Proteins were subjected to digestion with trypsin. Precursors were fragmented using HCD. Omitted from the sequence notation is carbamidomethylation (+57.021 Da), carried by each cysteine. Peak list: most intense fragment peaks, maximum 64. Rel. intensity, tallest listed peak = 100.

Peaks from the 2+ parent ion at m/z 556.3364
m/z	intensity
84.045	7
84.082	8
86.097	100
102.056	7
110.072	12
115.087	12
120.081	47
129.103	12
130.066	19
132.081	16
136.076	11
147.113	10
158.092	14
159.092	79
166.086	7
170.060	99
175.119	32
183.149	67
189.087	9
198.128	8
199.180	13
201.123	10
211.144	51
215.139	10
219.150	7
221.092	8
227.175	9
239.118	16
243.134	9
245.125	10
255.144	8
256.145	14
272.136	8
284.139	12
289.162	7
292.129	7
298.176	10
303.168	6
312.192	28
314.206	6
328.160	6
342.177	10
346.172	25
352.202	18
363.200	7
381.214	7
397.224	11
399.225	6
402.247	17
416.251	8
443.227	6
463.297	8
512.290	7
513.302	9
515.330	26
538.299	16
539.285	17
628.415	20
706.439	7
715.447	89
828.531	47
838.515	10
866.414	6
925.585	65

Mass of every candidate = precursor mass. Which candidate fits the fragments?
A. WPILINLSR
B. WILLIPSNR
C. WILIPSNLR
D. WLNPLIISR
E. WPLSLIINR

Chosen: E (WPLSLIINR). Totals of matched b and y ions: 7 for A, 4 for B, 4 for C, 3 for D and 11 for E.

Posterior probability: 99%
Annotation: 86.097 imm L/I, 158.092 y1-NH3, 159.092 imm W, 175.119 y1, 183.149 internal PL-CO, 199.180 internal LI-CO, 201.123 internal LS, 211.144 internal PL, 227.175 internal LI, 256.145 a2, 272.136 y2-NH3, 284.139 b2, 289.162 y2, 298.176 internal PLS, 314.206 internal LSL, 397.224 b3, 402.247 y3, 463.297 y8^2, 515.330 y4, 628.415 y5, 715.447 y6, 828.531 y7, 925.585 y8